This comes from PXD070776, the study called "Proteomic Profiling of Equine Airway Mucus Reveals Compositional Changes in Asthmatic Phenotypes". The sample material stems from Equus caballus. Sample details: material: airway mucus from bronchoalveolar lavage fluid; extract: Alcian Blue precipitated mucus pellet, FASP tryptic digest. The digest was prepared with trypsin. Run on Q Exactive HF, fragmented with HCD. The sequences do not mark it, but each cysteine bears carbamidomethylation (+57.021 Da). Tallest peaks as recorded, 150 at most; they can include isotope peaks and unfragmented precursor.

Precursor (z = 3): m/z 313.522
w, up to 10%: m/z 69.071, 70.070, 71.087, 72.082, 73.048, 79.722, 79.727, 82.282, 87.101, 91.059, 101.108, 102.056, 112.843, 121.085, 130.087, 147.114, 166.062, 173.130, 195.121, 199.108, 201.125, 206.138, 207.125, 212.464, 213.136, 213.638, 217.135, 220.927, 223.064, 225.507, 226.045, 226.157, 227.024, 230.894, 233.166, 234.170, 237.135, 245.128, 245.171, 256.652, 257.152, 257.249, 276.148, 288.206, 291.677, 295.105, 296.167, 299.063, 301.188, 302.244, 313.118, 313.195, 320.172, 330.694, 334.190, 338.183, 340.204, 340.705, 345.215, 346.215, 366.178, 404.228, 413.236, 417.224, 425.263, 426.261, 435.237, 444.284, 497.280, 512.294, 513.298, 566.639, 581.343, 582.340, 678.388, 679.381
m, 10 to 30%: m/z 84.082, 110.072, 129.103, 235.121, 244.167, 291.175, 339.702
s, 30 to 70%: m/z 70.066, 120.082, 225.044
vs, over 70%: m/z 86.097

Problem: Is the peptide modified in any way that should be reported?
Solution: None to report.

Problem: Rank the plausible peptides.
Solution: IFPHVTPK
Match probability: 0.99

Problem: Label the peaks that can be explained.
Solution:
- y1, 147.114
- y2, 244.167
- y3, 345.215
- y4, 444.284
- y5, 581.343
- y5++, 291.175
- y6++, 339.702
- y7++, 413.236
- y1-H2O, 129.103
- y1-NH3, 130.087
- y2-H2O, 226.157
- y6-H2O++, 330.694
- y7-H2O++, 404.228
- a2, 233.166
- int(VT-CO), 173.130
- int(TP), 199.108
- int(VT), 201.125
- int(PH-CO), 207.125
- int(FP-CO), 217.135
- int(PH), 235.121
- int(HV), 237.135
- int(FP), 245.128
- int(HVT-H2O), 320.172
- int(PHV), 334.190
- int(HVT), 338.183
- int(PHVT), 435.237
- imm(P), 70.066
- imm(V), 72.082
- imm(K-NH3), 84.082
- imm(L/I), 86.097
- imm(K), 101.108
- imm(H), 110.072
- imm(F), 120.082
- imm(L/I) isotope, 87.101
- imm(F) isotope, 121.085
- a2 isotope, 234.170
- y2 isotope, 245.171
- y5++ isotope, 291.677
- y6++ isotope, 340.204
- y6++ 2nd isotope, 340.705
- y3 isotope, 346.215

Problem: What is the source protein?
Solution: Ceramide transfer protein (CERT1, A0A3Q2H6J7), residues 286 to 293; number of other genes with the same peptide: 1.

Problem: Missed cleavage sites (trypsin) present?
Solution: It has none.